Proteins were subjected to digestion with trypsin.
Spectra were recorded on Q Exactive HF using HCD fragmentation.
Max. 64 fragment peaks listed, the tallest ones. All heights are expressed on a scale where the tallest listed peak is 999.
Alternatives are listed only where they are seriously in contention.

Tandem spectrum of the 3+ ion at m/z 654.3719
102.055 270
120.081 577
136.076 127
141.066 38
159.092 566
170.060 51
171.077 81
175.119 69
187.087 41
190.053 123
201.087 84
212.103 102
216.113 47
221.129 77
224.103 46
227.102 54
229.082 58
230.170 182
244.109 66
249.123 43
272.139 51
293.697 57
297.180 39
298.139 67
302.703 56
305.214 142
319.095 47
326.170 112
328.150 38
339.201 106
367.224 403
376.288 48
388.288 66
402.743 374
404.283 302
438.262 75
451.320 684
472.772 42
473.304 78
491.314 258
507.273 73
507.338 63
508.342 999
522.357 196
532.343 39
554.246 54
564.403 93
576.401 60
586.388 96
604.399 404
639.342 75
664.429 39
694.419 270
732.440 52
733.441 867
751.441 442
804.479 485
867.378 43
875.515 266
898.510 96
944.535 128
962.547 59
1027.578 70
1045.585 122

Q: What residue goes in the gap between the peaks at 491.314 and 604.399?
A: Observed 113.085, residue mass 113.084, matched to leucine or isoleucine (L/I).

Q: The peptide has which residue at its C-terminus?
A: Lysine [K].

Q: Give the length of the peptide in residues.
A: Its length is 13 residues.

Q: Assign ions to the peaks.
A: 451.320 y_1 +K[TMTpro] | 508.342 y_2 +G | 694.419 y_3 +W | 751.441 y_4 +G | 898.510 y_5 +F | 404.283 b_1 +[TMTpro]-V | 491.314 b_2 +S | 604.399 b_3 +I | 733.441 b_4 +E | 804.479 b_5 +A | 875.515 b_6 +A | 962.547 b_7 +S | 339.201 y_3-NH3 2+ | 473.304 b_2-H2O | 586.388 b_3-H2O | 944.535 b_7-H2O | 1045.585 b_8-H2O | 376.288 a_1 | 576.401 a_3 | 201.087 EA internal | 216.113 GW-CO internal | 221.129 TF-CO internal | 244.109 GW internal | 249.123 TF internal | 102.055 Imm-E | 120.081 Imm-F | 159.092 Imm-W | 305.214 tag ion

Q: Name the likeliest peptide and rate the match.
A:
1. [TMTpro]-VSIEAASTFGWGK[TMTpro] (confidence 99%)

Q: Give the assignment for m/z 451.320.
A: mz=451.320; ion=y_1; description=the last residue (K), charge 1+